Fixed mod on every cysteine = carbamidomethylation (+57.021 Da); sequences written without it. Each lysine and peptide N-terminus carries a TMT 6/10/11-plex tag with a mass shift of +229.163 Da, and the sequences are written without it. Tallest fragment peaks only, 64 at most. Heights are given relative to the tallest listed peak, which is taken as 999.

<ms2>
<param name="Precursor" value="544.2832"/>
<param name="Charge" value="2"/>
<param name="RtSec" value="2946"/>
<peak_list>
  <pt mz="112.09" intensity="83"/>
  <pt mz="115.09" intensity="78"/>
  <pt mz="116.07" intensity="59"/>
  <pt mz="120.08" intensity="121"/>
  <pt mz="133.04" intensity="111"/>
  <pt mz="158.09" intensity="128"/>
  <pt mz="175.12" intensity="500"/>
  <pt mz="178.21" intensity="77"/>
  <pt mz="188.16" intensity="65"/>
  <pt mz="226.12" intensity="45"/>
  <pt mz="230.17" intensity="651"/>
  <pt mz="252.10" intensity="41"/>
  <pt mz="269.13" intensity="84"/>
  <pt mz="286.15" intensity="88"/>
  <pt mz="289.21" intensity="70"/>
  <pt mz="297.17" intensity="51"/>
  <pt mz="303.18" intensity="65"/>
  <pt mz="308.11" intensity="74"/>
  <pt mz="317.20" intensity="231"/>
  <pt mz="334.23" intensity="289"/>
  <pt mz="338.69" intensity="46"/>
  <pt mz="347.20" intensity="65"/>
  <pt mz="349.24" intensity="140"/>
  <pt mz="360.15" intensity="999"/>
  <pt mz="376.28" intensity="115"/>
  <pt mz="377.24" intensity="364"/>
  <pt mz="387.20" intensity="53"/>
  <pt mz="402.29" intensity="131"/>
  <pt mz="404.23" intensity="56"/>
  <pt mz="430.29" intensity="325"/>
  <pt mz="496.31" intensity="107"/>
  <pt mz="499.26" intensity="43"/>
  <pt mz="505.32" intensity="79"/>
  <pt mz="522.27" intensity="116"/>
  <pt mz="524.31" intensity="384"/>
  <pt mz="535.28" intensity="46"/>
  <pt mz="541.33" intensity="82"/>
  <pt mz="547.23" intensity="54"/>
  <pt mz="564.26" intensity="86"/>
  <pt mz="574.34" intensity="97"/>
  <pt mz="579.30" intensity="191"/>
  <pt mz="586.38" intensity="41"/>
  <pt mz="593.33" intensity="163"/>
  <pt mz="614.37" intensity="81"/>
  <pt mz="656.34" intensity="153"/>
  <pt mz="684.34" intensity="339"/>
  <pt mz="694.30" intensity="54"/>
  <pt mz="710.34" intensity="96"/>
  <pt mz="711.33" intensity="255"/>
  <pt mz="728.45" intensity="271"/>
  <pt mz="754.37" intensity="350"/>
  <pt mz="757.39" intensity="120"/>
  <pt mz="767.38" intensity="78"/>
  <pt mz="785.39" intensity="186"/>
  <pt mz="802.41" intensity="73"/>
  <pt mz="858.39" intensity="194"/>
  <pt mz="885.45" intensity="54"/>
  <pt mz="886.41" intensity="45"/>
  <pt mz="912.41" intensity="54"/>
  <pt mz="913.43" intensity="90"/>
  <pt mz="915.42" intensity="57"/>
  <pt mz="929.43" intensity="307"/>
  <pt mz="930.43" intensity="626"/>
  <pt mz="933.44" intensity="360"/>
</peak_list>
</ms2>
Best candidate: FFCTAGR (95%)
Modified residues: only the fixed ones
Bonds covered: 5 of 6
Source protein: THUMP domain-containing protein (THUMPD2, A0ABI7Z1T5)
Protein positions: 18-24
Organism: Felis catus
Observed mass: 1086.552 Da
Peak assignments: 230.17 intact tag; 175.12 y1; 524.31 b2; 377.24 b1; 684.34 b3; 711.33 y6; 785.39 b4; 656.34 a3; 349.24 a1; 158.09 y1-NH3; 120.08 imm(F); 757.39 a4; 133.04 imm(C(cam)); 496.31 a2; 286.15 y3-NH3; 564.26 y5; 112.09 imm(R-NH3); 767.38 b4-H2O; 303.18 y3; 404.23 y4; 694.30 y6-NH3; 547.23 y5-NH3; 387.20 y4-NH3; 535.28 parent-H2O 2+

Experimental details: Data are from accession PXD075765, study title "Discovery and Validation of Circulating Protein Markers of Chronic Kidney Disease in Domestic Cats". Sample source (organism): Felis catus. Protein digestion was performed with trypsin. Mass spectrometer: Orbitrap Fusion Lumos.